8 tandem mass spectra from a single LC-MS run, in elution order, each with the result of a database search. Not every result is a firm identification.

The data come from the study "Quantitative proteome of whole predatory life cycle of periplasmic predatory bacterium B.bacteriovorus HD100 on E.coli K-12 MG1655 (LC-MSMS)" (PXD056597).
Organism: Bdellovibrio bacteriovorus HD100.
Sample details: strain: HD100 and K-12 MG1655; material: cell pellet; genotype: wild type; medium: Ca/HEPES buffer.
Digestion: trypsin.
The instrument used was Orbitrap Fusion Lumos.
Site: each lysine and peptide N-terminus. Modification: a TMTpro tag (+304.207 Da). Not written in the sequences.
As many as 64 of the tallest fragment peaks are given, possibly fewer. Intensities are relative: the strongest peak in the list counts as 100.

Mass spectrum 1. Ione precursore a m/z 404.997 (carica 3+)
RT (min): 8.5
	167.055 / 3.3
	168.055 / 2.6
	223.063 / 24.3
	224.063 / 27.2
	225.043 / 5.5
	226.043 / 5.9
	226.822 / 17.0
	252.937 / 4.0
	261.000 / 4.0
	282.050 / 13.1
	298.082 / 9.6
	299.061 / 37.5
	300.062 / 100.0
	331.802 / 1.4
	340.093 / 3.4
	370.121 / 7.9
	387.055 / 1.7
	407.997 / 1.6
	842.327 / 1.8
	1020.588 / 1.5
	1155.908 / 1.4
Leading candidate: no reliable match

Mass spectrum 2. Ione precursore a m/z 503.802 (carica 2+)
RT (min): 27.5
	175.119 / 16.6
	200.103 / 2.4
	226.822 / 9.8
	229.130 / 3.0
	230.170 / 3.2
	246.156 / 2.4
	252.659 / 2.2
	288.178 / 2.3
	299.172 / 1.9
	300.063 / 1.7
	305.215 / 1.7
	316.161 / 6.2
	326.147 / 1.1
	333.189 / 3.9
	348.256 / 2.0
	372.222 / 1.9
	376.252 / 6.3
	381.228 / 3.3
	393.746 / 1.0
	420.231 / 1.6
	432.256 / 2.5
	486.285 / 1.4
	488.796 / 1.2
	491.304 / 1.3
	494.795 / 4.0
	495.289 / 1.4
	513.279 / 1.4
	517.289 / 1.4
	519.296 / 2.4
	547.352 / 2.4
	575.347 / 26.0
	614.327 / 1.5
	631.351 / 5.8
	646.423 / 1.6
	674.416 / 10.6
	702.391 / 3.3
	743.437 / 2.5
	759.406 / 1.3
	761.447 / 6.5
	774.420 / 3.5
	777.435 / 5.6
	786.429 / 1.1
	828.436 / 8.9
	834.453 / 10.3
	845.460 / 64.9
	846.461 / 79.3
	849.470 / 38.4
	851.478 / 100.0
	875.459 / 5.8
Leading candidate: AQAVSAR (confidence 85%)
Modifications: only the fixed ones
Backbone bonds with an ion: 5 of 6
Protein: Uncharacterized protein (Bd2383, Q6MKK5)
Position in protein: 128-134
Taxon: Bdellovibrio bacteriovorus
Order not fixed by the main ion series: Q2-A3
Ion assignments: 175.119: y1, 229.130: y2-NH3, 246.156: y2, 299.172: int. QAV, 305.215: cleaved tag, 316.161: y3-NH3, 333.189: y3, 348.256: a1, 376.252: b1, 432.256: y4, 494.795: p-H2O 2+, 495.289: p-NH3 2+, 547.352: a3, 575.347: b3, 614.327: y6-NH3, 631.351: y6, 646.423: a4, 674.416: b4, 743.437: b5-H2O, 761.447: b5

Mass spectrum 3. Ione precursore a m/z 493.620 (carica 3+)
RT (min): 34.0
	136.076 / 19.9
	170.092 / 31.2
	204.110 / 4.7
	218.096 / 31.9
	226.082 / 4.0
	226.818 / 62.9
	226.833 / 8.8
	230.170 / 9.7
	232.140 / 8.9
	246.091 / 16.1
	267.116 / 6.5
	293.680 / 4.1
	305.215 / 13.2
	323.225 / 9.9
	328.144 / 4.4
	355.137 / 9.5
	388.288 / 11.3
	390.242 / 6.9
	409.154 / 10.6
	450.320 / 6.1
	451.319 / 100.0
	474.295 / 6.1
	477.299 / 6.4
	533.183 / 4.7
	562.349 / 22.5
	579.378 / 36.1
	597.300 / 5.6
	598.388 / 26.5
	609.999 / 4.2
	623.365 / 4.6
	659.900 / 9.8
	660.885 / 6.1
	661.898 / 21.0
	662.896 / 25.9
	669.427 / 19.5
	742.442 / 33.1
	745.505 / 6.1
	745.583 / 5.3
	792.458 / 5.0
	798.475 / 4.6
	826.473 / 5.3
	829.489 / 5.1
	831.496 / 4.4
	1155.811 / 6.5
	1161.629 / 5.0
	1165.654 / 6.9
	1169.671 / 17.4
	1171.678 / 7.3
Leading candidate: not identified

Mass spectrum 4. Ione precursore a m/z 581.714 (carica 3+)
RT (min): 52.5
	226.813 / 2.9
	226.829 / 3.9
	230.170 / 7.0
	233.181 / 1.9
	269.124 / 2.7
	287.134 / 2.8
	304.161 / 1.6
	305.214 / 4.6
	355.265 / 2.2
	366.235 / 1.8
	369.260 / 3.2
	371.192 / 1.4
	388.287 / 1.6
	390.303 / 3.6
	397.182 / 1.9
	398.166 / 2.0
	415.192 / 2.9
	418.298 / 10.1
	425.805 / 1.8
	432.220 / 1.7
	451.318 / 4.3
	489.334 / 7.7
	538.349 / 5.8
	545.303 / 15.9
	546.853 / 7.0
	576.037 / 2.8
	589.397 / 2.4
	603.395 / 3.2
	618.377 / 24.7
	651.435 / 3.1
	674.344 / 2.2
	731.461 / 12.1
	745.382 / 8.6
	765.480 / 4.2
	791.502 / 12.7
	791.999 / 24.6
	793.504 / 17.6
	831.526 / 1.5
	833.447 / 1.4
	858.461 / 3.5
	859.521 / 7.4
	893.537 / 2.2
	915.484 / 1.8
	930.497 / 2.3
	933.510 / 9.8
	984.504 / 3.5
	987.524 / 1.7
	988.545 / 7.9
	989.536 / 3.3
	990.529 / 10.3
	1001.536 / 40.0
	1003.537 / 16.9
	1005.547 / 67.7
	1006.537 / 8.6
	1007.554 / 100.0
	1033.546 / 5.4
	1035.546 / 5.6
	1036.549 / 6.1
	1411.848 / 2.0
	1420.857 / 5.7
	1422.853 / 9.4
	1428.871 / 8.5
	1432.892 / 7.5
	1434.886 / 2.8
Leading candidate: KLQNLSK (confidence 90%)
Modifications: only the fixed ones
Backbone bonds with an ion: 6 of 6
Protein: Endonuclease/exonuclease/phosphatase domain-containing protein (Bd2360, Q6MKM8)
Position in protein: 107-113
Taxon: Bdellovibrio bacteriovorus
Order not fixed by the main ion series: none
Ion assignments: 305.214: cleaved tag, 369.260: b1 2+, 425.805: b2 2+, 451.318: y1, 538.349: y2, 546.853: b4 2+, 576.037: p-NH3 3+, 603.395: b5 2+, 651.435: y3, 765.480: y4, 893.537: y5

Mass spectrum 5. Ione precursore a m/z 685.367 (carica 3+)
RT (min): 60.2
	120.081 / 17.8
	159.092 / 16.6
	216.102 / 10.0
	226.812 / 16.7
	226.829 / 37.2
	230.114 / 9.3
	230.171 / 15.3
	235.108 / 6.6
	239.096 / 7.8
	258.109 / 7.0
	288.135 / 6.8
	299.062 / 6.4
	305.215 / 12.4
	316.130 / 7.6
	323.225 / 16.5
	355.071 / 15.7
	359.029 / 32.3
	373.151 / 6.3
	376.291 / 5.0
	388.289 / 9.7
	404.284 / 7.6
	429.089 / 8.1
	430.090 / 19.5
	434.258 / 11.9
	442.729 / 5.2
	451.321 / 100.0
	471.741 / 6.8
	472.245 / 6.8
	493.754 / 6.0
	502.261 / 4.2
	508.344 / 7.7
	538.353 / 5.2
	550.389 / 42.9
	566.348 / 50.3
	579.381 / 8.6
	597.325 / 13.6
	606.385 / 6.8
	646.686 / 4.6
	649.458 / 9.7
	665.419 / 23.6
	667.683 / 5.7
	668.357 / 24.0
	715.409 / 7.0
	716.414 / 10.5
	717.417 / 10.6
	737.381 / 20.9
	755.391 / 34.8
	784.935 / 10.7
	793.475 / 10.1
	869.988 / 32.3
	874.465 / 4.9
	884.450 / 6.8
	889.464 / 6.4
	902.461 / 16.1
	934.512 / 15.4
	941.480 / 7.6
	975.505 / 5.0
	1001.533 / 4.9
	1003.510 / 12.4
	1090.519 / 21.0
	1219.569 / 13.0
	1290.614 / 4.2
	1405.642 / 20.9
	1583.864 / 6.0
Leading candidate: unknown
Several fragments fit a peptide of similar m/z: EYASFTQEQVDK, 3+, precursor 685.03. Ions: 451.321: y1, 566.348: y2, 597.325: b2, 665.419: y3, 668.357: b3, 755.391: b4, 793.475: y4, 902.461: b5, 1003.510: b6

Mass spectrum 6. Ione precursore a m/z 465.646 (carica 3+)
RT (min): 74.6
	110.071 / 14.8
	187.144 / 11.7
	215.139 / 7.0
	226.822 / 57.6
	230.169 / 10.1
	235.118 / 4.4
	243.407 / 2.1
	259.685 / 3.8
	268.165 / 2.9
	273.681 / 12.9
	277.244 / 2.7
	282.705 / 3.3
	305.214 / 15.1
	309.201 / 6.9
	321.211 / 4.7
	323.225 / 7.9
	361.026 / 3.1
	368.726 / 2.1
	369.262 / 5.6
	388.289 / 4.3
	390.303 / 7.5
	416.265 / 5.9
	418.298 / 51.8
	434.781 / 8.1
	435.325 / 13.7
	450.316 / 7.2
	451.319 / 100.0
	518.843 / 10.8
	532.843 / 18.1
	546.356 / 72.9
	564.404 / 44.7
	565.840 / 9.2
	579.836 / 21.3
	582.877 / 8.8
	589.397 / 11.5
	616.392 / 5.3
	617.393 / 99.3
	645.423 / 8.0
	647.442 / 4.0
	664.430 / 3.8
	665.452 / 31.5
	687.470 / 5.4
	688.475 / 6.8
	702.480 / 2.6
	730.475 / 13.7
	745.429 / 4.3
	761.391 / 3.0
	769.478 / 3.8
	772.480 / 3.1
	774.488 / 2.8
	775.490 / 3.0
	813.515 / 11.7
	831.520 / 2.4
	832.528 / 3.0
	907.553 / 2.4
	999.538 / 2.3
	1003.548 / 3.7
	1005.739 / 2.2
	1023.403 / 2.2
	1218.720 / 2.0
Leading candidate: LQALTLK (confidence 95%)
Modifications: only the fixed ones
Backbone bonds with an ion: 6 of 6
Protein: Uncharacterized protein (Bd0401, Q6MQQ9)
Position in protein: 407-413
Taxon: Bdellovibrio bacteriovorus
Order not fixed by the main ion series: none
Ion assignments: 187.144: int. LT-CO, 215.139: int. LT, 282.705: y2 2+, 305.214: cleaved tag, 390.303: a1, 418.298: b1, 451.319: y1, 546.356: b2, 564.404: y2, 589.397: a3, 617.393: b3, 647.442: y3-H2O, 665.452: y3, 702.480: a4, 730.475: b4, 813.515: b5-H2O, 831.520: b5

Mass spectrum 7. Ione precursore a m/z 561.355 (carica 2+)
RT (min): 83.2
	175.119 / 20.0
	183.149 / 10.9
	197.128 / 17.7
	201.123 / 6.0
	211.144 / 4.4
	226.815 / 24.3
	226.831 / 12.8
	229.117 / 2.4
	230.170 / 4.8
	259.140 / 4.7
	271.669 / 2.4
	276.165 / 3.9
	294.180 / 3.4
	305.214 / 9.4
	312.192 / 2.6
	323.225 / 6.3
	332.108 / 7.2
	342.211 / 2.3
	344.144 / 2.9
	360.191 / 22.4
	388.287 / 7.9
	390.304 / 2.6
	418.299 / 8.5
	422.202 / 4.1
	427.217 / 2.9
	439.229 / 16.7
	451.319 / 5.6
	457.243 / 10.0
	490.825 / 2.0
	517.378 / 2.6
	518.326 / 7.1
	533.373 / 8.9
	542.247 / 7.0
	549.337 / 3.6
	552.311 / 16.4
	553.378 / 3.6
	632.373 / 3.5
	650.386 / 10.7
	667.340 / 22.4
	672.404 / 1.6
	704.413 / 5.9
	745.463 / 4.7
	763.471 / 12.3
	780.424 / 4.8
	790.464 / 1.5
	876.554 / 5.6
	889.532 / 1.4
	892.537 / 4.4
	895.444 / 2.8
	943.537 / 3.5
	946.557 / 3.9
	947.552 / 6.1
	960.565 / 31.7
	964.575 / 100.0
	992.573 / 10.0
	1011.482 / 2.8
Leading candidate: LMTLLAR (confidence 80%)
Ion assignments: 175.119: y1, 305.214: cleaved tag, 342.211: y3-NH3, 390.304: a1, 418.299: b1, 549.337: b2, 632.373: b3-H2O, 650.386: b3, 704.413: y6, 745.463: b4-H2O, 763.471: b4, 876.554: b5

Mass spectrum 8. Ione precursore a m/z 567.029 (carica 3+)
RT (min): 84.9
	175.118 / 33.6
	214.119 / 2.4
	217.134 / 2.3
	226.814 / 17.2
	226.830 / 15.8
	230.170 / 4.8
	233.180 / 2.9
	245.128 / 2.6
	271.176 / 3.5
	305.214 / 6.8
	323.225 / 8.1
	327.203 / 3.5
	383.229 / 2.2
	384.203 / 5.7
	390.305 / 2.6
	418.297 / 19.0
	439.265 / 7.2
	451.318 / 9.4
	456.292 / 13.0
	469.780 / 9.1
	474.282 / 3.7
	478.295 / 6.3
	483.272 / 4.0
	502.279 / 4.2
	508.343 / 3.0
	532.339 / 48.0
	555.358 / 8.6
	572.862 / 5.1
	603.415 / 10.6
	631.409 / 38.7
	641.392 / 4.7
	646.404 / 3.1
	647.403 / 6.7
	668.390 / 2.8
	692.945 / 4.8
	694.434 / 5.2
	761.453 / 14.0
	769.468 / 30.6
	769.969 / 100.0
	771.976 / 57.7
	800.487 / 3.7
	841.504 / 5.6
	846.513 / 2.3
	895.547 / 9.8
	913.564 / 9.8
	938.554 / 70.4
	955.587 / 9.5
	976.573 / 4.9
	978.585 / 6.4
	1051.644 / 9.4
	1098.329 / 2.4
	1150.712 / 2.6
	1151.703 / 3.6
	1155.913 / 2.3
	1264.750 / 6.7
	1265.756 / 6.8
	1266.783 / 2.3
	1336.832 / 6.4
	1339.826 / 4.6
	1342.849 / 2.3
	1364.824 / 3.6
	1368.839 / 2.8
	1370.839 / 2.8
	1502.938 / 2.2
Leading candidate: LNVIPFRVPALR (confidence 95%)
Modifications: only the fixed ones
Backbone bonds with an ion: 7 of 11
Protein: Nitrogen assimilation regulatory protein NtrX (ntrX, Q6MIW1)
Position in protein: 305-316
Taxon: Bdellovibrio bacteriovorus
Order not fixed by the main ion series: P5-R7, P9-L11
Ion assignments: 175.118: y1, 214.119: int. NV, 217.134: int. PF-CO, 245.128: int. PF, 271.176: y2-NH3, 305.214: cleaved tag, 327.203: int. NVI, 390.305: a1, 418.297: b1, 439.265: y4-NH3, 456.292: y4, 469.780: y8-NH3 2+, 478.295: y8 2+, 532.339: b2, 555.358: y5, 572.862: b7 2+, 603.415: a3, 631.409: b3, 641.392: y11 2+, 668.390: int. PFRVPA, 694.434: y6-NH3, 841.504: y7-NH3, 938.554: y8-NH3, 955.587: y8, 1051.644: y9-NH3, 1150.712: y10-NH3, 1264.750: y11-NH3, 1265.756: y11-NH3 iso1